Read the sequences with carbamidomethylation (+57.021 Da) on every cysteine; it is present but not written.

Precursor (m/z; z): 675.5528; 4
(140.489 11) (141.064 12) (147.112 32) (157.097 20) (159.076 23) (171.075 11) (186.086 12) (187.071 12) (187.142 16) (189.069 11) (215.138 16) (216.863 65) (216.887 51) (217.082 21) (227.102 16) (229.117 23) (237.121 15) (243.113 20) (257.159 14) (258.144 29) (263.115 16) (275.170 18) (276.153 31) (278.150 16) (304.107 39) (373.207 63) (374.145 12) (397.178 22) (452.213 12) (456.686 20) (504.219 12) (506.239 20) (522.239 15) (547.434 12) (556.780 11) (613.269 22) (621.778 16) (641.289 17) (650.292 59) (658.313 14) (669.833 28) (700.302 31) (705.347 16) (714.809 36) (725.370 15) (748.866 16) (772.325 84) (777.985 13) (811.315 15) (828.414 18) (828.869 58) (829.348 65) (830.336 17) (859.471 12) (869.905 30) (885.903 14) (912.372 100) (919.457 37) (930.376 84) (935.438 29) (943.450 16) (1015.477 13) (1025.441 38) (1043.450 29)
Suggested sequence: TSHATDSETLLDEGPSDDKGHTEEK (99%)
Modified residues: none; Calculated mass: 2698.1842 Da; Intensity explained: 58%; Bond coverage: 15 of 24; Organism: Bos taurus; Precursor neutral mass: 2698.182 Da
Ions assigned:
m/z 912.372: b9-H2O
m/z 772.325: y14 2+
m/z 930.376: b9
m/z 829.348: b8
m/z 650.292: y12 2+
m/z 828.869: y15 2+
m/z 1025.441: b10-H2O
m/z 714.809: y13 2+
m/z 147.112: y1
m/z 276.153: y2
m/z 700.302: b7
m/z 1043.450: b10
m/z 258.144: y2-H2O
m/z 229.117: internal-LD
m/z 159.076: internal-EG-CO
m/z 397.178: b4
m/z 613.269: b6
m/z 217.082: internal-TD
m/z 456.686: b9-H2O 2+
m/z 506.239: y4
m/z 828.414: y7
m/z 641.289: y12-H2O 2+
m/z 187.142: internal-TL-CO
m/z 943.450: y8
m/z 215.138: internal-TL
m/z 621.778: y11 2+
m/z 811.315: b8-H2O
m/z 522.239: b10 2+
m/z 187.071: internal-EG
m/z 171.075: b2-H2O

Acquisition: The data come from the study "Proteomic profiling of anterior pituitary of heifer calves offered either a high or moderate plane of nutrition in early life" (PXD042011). Sample species: Bos taurus. Recorded for this sample: material: anterior pituitary; time: 21 weeks of age. Proteins were subjected to digestion with trypsin. Setup: Q Exactive HF, HCD.